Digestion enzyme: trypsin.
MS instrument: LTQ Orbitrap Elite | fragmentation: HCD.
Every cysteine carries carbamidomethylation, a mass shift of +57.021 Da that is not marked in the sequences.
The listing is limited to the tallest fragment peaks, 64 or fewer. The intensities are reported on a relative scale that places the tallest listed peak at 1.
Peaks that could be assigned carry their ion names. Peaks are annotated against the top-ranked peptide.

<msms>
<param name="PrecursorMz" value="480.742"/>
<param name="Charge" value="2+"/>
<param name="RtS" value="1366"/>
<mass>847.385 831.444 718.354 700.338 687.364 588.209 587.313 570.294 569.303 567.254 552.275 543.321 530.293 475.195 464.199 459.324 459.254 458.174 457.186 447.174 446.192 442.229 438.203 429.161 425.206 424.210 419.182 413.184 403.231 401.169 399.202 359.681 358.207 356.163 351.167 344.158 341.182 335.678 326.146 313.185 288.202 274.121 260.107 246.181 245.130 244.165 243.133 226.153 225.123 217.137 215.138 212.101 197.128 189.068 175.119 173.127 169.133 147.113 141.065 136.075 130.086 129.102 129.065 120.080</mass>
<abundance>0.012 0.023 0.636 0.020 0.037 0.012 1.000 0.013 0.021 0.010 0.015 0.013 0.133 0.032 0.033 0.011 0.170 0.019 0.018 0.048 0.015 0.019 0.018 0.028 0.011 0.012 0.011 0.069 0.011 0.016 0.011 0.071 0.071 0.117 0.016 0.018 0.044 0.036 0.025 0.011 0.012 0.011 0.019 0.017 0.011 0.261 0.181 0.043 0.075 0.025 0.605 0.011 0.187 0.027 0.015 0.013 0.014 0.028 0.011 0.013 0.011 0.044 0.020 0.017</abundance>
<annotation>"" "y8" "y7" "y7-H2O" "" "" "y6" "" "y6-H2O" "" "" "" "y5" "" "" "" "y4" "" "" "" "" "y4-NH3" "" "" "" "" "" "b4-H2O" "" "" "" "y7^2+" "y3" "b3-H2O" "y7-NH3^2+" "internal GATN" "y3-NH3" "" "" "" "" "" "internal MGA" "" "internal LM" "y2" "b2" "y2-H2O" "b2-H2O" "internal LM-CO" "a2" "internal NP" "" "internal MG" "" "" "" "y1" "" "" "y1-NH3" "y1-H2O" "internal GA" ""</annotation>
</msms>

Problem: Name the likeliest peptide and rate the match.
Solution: ELMGATNPK 99%

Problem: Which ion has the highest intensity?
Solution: m/z 587.313: y6, the last 6 residues (GATNPK), charge 1+.